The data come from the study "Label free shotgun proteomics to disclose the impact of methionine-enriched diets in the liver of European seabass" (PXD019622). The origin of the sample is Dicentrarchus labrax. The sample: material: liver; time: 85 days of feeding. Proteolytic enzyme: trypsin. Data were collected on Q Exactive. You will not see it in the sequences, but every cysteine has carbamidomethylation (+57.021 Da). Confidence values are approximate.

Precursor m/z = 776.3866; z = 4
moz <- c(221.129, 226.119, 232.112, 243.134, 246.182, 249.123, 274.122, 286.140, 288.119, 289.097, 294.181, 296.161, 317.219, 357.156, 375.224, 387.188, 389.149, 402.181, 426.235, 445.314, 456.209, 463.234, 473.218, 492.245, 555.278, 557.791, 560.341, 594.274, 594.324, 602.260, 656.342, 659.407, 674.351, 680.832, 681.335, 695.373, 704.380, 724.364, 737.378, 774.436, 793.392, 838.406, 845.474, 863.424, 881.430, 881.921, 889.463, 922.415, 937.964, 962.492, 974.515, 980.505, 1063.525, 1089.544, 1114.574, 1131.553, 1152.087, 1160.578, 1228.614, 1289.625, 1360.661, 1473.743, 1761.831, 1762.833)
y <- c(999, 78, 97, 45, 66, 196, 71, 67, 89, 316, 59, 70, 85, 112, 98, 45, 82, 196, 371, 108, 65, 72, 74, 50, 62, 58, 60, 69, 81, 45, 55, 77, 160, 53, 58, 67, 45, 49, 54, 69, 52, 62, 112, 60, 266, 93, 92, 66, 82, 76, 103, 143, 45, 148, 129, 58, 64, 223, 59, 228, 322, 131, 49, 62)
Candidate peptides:
* TFPTINPATGEVICQIAEADEADVDKAVK, probability 0.99
Calculated monoisotopic mass: 3101.5227 Da | Precursor mass error: -1.7 ppm | Cleavages seen: 17 of 28 | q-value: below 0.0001 | From protein: aldehyde dehydrogenase (NAD(+)) (LOC127367446, A0A8C4I7D7) | Stretches of unproven order: T1-F2, P3-N6, P7-V12, C14-Q15, V28-K29
Peak identities:
- 221.129: a2
- 246.182: y2
- 249.123: b2
- 274.122: internal IC
- 286.140: internal GEV
- 288.119: internal TGE
- 289.097: internal CQ
- 317.219: y3
- 387.188: internal TGEV
- 402.181: internal ICQ
- 426.235: internal PTIN
- 445.314: y4
- 456.209: internal PATGE
- 473.218: internal CQIA
- 555.278: internal PATGEV
- 560.341: y5
- 594.324: internal PTINPA
- 656.342: b6-H2O
- 659.407: y6
- 674.351: b6
- 680.832: y13 2+
- 681.335: y13 2+ isotope
- 737.378: y14 2+
- 774.436: y7
- 845.474: y8
- 937.964: y17 2+
- 974.515: y9
- 1089.544: y10
- 1160.578: y11
- 1228.614: b12
- 1289.625: y12
- 1360.661: y13
- 1473.743: y14
- 1761.831: y16
- 1762.833: y16 isotope